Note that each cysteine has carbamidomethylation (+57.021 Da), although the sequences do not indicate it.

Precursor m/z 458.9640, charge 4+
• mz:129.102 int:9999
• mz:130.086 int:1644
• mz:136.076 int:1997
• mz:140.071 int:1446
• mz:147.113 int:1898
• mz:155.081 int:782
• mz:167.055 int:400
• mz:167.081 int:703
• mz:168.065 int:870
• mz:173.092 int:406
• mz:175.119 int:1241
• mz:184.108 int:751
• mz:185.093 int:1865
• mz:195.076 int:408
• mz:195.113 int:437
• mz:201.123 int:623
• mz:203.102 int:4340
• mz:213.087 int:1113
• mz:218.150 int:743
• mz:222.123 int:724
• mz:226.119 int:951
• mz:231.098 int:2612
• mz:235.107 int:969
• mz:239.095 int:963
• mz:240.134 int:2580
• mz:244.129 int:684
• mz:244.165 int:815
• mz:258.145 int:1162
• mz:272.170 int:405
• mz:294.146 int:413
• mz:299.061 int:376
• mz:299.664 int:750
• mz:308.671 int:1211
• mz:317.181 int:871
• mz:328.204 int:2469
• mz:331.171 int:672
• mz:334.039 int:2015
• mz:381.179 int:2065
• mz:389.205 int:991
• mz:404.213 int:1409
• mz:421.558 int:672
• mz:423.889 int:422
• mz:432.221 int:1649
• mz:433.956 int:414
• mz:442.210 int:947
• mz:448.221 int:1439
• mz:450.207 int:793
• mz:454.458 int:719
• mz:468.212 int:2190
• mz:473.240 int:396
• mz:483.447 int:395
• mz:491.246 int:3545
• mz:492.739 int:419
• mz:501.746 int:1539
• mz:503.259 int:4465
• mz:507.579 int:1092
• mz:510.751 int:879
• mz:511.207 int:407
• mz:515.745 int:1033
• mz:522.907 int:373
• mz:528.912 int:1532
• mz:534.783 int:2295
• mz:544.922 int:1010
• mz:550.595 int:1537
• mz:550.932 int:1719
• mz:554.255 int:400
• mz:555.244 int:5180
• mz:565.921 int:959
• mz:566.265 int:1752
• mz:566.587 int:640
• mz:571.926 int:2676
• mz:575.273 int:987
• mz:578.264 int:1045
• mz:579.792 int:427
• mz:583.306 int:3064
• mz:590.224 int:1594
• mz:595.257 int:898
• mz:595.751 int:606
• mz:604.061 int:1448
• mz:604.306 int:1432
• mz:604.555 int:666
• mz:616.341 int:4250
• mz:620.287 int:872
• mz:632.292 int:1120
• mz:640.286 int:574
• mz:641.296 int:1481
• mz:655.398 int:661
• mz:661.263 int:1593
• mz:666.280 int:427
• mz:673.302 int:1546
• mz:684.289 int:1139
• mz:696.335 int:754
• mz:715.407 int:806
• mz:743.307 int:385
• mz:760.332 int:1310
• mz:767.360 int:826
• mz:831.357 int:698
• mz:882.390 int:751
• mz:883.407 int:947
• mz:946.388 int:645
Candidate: TEEKGVDKDFESSSM[Oxidation]K, 0.99
PTMs: oxidation on M15
Intensity explained: 39%
Measured neutral mass: 1831.827 Da
Order not shown by the fragments: T1-E2, E3-K4, G5-V6, D7-K8
Annotation: 129.102 -> y_1-H2O; 130.086 -> y_1-NH3; 147.113 -> y_1; 203.102 -> a_2; 213.087 -> b_2-H2O; 231.098 -> b_2; 294.146 -> y_2; 317.181 -> y_3-CH4SO; 381.179 -> y_3; 404.213 -> y_4-CH4SO; 450.207 -> y_4-H2O; 454.458 -> precursor-H2O++++; 468.212 -> y_4; 491.246 -> y_5-CH4SO; 492.739 -> b_9-H2O++; 501.746 -> b_9++; 555.244 -> y_5; 566.265 -> b_10-H2O++; 575.273 -> b_10++; 595.257 -> y_10++; 620.287 -> y_6-CH4SO; 666.280 -> y_6-H2O; 673.302 -> y_12++; 684.289 -> y_6; 767.360 -> y_7-CH4SO; 831.357 -> y_7; 882.390 -> y_8-CH4SO; 946.388 -> y_8

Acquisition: The sample material stems from Homo sapiens. The sample: strain: HEK293T; material: cells. The digesting enzyme was trypsin. Fragmentation: HCD.